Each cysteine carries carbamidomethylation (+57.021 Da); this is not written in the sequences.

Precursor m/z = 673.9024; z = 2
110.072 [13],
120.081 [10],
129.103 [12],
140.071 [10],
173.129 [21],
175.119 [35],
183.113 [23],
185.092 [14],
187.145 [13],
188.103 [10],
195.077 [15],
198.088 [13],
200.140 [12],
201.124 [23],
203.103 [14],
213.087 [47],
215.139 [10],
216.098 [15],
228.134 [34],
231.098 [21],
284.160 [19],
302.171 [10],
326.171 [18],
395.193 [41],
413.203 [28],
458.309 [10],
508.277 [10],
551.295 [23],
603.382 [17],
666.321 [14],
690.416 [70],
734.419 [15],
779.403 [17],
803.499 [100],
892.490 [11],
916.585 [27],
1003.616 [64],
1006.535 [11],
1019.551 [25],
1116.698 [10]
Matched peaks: 175.119 y1 +R | 603.382 y5 | 690.416 y6 +S | 803.499 y7 +L | 916.585 y8 +I | 1003.616 y9 +S | 1116.698 y10 +I | 231.098 b2 +ET | 213.087 b2-18 | 326.171 b3-18 | 413.203 b4-18 | 203.103 a2 | 173.129 IS-28 internal | 183.113 IS-18 internal | 187.145 TI-28 internal | 201.124 IS internal | 215.139 TI internal | 284.160 TIS-18 internal | 302.171 TIS internal
First choice: ETISILSTIITR (prob. 90%)
Monoisotopic mass: 1345.7817 Da
Share of listed intensity explained: 63%
Bond coverage: 7 of 11
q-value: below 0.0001
From protein: Karyopherin Kap123 (NCU05650, Q7S610)
Protein's organism: Neurospora crassa
Neutral mass: 1345.790 Da

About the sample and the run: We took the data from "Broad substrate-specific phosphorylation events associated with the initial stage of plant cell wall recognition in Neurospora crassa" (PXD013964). Origin (species): Neurospora crassa. Sample conditions: strain: FGSC 2489; genotype: wild type; medium: Vogel's salts, pre-grown on 2% sucrose; treatment: D-galacturonic acid + L-rhamnose; dose: 1 mM each; time: 2 minute. The protein sample was treated with trypsin for digestion. The mass spectrometer used for acquisition was Q Exactive.